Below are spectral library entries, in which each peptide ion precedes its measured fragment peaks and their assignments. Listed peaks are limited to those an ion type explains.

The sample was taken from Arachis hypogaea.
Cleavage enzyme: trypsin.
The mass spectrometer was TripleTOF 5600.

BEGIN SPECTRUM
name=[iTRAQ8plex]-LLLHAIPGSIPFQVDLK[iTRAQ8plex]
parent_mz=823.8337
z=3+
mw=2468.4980
[110.07, 61.4] (imm(H)),
[373.19, 34.4] (internal PFQ),
[451.32, 100.0] (y1),
[531.39, 53.4] (b2),
[564.40, 48.2] (y2),
[644.46, 86.3] (b3),
[679.42, 38.7] (y3),
[778.50, 38.0] (y4),
[781.53, 30.7] (b4),
[852.56, 50.3] (b5),
[1150.69, 57.1] (y7)
END SPECTRUM
Confidence in the match: 0.99